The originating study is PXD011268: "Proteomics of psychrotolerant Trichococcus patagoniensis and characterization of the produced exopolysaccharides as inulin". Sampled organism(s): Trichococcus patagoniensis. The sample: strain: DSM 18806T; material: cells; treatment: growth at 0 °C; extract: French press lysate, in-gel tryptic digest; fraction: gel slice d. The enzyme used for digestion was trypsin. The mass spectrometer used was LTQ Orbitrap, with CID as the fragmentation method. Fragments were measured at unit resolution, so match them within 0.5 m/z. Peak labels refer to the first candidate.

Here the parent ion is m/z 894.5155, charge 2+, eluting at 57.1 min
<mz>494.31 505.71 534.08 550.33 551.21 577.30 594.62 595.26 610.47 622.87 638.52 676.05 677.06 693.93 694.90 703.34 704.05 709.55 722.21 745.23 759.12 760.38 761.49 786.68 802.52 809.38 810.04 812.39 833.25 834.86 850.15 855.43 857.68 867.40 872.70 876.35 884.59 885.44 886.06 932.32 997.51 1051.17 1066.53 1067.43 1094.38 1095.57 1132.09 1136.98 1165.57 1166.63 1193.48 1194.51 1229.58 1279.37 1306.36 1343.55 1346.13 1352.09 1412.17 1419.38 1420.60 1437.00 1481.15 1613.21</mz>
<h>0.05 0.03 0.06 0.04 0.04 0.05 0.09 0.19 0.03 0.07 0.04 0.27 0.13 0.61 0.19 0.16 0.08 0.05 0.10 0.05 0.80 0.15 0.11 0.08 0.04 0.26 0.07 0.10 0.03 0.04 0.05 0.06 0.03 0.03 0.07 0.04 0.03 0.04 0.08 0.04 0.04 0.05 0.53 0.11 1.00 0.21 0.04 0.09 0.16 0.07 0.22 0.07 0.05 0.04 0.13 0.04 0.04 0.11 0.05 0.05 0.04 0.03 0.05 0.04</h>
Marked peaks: 551.21 (y4), 997.51 (y8), 1094.38 (y9 +P), 1193.48 (y10 +V), 1306.36 (y11 +L), 759.12 (y13(2+) +PI), 809.38 (y14(2+) +T), 595.26 (b6), 534.08 (y4-17), 867.40 (y7-17), 577.30 (b6-18), 885.44 (p-18(2+)), 1095.57 (y9+i), 1194.51 (y10+i)
Call: AVTPILVPLFVSS(+27.99)FNR 0.65 / AVTPILVPLFVS(+27.99)SFNR 0.10
Precursor neutral mass: 1787.016 Da